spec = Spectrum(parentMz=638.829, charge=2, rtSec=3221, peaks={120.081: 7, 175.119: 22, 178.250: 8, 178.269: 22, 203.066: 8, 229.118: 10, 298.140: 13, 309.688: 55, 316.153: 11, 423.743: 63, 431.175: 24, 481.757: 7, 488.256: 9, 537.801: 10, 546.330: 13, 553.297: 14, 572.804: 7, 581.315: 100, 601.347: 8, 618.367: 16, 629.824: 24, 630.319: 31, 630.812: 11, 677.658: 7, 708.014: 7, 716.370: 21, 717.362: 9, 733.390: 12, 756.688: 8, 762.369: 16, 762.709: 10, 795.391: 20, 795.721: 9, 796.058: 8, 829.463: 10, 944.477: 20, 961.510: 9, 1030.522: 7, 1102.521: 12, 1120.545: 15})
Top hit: DSIDIDISSRR
Assignment confidence: almost certain, 99%
Molecular formula: C51H89N17O21
Calculated mass: 1275.6419 Da
Backbone bonds with an ion: 7 of 10
Species: Homo sapiens
Measured neutral mass: 1275.643 Da
Peak identities: y(10)(2+) = 581.315; y(7)(2+) = 423.743; y(5)(2+) = 309.688; parent-NH3(2+) = 630.319; b(4) = 431.175; parent-H2O(2+) = 629.824; y(1) = 175.119; y(6)-NH3 = 716.370; y(8)-NH3 = 944.477; y(5) = 618.367; b(3)-H2O = 298.140; b(10) = 1102.521; y(6) = 733.390; b(3) = 316.153; y(9)(2+) = 537.801; y(7)-NH3 = 829.463; ID internal = 229.118; y(4)-NH3 = 488.256; y(8) = 961.510; y(5)-NH3 = 601.347; b(2) = 203.066; y(10)-NH3(2+) = 572.804

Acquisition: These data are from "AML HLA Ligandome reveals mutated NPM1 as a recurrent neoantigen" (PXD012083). Organism of origin: Homo sapiens. Digestion: none; peptides measured without protease treatment. Precursor fragmentation: HCD.